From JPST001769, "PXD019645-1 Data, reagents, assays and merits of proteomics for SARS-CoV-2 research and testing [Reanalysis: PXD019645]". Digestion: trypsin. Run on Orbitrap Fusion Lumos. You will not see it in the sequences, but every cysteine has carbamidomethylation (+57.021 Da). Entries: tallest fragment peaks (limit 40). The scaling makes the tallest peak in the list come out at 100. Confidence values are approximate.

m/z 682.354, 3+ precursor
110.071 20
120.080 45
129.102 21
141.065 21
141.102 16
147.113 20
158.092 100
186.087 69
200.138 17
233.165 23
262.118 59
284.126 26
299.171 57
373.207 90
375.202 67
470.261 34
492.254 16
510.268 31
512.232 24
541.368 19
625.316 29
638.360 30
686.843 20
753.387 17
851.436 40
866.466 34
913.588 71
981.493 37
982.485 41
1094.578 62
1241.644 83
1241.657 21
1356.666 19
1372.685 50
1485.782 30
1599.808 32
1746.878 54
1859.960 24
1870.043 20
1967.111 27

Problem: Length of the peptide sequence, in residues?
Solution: Number of residues: 17.

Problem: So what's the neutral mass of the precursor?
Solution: 2044.040 Da, from (m/z − 1.00728) × 3.

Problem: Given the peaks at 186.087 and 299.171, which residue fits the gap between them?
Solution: Gap 113.084: leucine or isoleucine (L/I), residue mass 113.084.

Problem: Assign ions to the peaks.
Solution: 110.071 (imm. H), 120.080 (imm. F), 129.102 (y1-H2O), 147.113 (y1), 158.092 (a2), 186.087 (b2), 262.118 (int. FN), 299.171 (b3), 373.207 (y3), 375.202 (int. LFN), 492.254 (y4-H2O), 510.268 (y4), 638.360 (y5), 686.843 (y11^2+), 753.387 (y6), 866.466 (y7), 981.493 (y8), 1094.578 (y9), 1241.657 (y10), 1372.685 (y11), 1485.782 (y12), 1599.808 (y13), 1746.878 (y14), 1859.960 (y15)

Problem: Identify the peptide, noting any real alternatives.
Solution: NALFNLMFLDLDKHPEK, probability 0.99